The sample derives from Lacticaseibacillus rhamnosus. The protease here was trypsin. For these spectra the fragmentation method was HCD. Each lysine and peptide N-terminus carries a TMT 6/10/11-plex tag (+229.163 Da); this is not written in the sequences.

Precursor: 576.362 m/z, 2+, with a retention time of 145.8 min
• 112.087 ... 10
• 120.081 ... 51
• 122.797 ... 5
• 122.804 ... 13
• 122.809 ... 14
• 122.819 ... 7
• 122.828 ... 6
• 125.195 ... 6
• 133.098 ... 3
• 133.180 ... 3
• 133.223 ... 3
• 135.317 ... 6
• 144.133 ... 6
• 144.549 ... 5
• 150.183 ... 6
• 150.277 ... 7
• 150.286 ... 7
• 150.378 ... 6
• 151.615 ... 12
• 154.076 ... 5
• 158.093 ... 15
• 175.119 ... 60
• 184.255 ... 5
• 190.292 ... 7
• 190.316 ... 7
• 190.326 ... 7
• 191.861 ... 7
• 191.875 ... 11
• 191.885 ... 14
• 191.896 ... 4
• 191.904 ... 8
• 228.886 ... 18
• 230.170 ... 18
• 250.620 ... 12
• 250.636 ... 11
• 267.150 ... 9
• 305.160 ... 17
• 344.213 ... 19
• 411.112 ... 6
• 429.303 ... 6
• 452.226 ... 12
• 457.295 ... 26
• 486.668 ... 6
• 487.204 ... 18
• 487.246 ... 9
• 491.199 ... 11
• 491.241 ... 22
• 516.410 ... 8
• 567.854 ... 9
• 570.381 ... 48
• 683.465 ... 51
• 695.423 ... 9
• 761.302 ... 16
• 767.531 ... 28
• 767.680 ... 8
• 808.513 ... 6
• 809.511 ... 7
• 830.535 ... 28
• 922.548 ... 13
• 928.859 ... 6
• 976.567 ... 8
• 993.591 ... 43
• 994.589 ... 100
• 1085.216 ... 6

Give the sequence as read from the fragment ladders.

The 2+ precursor ion, m/z 576.362, has neutral mass 1150.709 Da.

y ladder from the C-terminus, baseline water + proton = 19.018:
y1 175.119: +156.101 = R
y(n) 695.423: +520.304 = a gap, perhaps K(+229.16) + Y
y(n) 808.513: +113.090 = L/I
Last y ion to MH+: 343.20 = N with the terminal +229.16

b fragments, read from the N-terminus, starting with one proton (1.007):
b1 344.213: +343.206 = N with the terminal +229.16
b2 457.295: +113.082 = L/I
b3 570.381: +113.086 = L/I
b4 683.465: +113.084 = L/I
b5 830.535: +147.070 = F
The whole peptide (MH+ - H2O) lies 303.17 above the last b ion, matching a gap, perhaps F + R

Between the cleavages of b 830.535 and y 175.119, by the precursor mass: 147.07 = F

Peptide: NLLLFFR | calculated mass: 1150.707 Da. Note that the steps do not separate L from I.

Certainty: high
Annotation:
112.087,imm. R-NH3
120.081,imm. F
158.093,y1-NH3
175.119,y1
230.170,intact tag
305.160,y2-NH3
344.213,b1
429.303,a2
452.226,y3-NH3
457.295,b2
570.381,b3
683.465,b4
695.423,y5
808.513,y6
830.535,b5